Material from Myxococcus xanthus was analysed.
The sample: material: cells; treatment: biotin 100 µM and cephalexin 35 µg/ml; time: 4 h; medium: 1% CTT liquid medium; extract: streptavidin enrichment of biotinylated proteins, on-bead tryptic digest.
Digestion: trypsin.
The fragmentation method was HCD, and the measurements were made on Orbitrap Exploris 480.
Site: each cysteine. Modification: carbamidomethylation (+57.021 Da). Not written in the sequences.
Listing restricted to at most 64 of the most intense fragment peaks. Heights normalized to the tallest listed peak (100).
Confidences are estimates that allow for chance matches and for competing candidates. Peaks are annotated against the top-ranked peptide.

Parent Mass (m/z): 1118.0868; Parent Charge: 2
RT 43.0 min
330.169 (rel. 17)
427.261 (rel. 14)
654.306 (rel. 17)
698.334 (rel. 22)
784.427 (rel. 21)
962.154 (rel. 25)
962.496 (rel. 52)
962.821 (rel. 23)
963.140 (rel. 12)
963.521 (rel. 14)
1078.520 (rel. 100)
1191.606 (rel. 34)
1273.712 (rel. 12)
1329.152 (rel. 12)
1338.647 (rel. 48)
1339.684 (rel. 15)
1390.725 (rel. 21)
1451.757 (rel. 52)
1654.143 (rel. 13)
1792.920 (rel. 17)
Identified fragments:
| m/z | ion |
|---|---|
| 330.169 | b3+ |
| 654.306 | b6-NH3+ |
| 784.427 | b7+ |
| 1078.520 | y10+ |
| 1191.606 | y11+ |
| 1338.647 | y12+ |
| 1451.757 | y13+ |
| 1792.920 | y16+ |
Likeliest peptide: SELLNNILFLPEAASTFAER
Confidence: 90%
Modifications: none
Chemical formula: C101H159N25O32
Theoretical neutral mass: 2234.1583 Da
Precursor error: +0.3 ppm
Intensity explained: 56%
Bonds covered: 6 of 19
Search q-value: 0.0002
Neutral mass: 2234.159 Da
Order taken from the database: S1-L3, N5-I7, P11-R20